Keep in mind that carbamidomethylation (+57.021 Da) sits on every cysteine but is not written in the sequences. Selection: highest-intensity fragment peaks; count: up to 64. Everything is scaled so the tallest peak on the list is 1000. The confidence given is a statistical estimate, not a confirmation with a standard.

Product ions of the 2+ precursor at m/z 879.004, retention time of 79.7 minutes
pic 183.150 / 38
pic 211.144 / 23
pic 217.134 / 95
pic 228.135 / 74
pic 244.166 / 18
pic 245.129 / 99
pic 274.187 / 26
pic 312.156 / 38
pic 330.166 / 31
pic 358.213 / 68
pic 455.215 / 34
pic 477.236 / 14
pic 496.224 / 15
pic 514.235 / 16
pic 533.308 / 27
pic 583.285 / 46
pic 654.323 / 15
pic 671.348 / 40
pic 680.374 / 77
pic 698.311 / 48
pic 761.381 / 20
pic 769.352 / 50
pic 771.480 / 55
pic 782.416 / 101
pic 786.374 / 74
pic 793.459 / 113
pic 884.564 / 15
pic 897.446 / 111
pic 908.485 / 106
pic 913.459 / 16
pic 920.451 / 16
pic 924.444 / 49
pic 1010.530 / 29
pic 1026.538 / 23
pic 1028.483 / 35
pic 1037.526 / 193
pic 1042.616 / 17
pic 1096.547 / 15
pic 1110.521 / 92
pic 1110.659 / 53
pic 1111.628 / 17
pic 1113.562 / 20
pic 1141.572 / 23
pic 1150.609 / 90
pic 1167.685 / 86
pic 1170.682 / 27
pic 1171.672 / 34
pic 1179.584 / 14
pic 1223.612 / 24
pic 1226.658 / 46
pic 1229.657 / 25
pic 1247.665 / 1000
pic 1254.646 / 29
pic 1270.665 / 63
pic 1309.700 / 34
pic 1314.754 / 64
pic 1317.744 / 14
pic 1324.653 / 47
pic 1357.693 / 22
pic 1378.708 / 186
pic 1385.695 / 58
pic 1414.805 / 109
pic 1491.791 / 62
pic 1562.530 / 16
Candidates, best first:
1) ISEIFGPELPIMIGIK (prob. 90%)
Mods: none
Monoisotopic mass: 1755.9845 Da
Explained intensity: 9%
Bond coverage: 6 of 15
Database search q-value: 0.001
Precursor neutral mass: 1755.993 Da
Residues the ladder does not order: I1-E3, P7-E8, P10-K16
Identified fragments: 312.156 b3-18, 330.166 b3, 771.480 y7, 884.564 y8, 1110.659 y10, 1167.685 y11, 1309.700 b12-18, 1314.754 y12
Probable second peptide in the scan: DPVRDDAKPFLMPIEDIFTISGR/3 at m/z 878.12, with 533.308 y5, 583.285 b5, 680.374 y6, 698.311 b6, 769.352 b7, 793.459 y7, 897.446 b8, 908.485 y8, 1037.526 y9, 1141.572 b10, 1150.609 y10, 1247.665 y11, 1254.646 b11, 1378.708 y12, 1385.695 b12, 1491.791 y13

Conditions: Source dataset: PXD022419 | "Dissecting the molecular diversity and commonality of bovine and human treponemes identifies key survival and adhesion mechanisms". The sample: organism: Treponema phagedenis; material: cell pellet. The protein sample was treated with trypsin for digestion. Measurements were performed with Q Exactive as the instrument.